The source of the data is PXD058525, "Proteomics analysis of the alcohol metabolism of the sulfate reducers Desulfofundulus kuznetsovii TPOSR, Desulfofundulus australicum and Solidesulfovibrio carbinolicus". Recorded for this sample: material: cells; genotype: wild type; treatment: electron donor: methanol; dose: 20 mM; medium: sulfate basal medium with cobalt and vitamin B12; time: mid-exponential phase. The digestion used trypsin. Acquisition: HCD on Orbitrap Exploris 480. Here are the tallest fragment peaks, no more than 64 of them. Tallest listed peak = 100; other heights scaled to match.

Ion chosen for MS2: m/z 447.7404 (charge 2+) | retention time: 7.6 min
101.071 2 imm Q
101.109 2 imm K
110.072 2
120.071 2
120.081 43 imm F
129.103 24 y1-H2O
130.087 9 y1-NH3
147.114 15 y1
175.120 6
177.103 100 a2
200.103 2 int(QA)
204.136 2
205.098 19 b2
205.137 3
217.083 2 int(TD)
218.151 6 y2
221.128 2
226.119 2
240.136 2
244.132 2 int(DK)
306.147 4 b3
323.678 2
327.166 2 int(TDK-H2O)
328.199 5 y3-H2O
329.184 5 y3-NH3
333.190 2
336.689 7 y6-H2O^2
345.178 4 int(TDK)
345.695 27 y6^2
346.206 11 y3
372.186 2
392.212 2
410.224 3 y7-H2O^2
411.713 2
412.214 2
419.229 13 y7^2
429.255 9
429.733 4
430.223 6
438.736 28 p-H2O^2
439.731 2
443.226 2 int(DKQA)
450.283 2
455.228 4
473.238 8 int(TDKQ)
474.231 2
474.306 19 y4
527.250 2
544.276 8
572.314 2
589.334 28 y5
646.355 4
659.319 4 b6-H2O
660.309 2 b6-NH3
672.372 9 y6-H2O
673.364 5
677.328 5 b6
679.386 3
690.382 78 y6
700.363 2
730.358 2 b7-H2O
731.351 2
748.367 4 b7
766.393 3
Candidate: GFTDKQAK (prob. 99%)
Formula: C39H63N11O13 | Theoretical neutral mass: 893.4607 Da | Mass error: +6.2 ppm | Cleavages seen: 7 of 7 | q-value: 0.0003 | Protein match: Aldo/keto reductase (C3Y92_12665, A0A4V0YQZ6) | Observed mass: 893.466 Da | Stretches of unproven order: none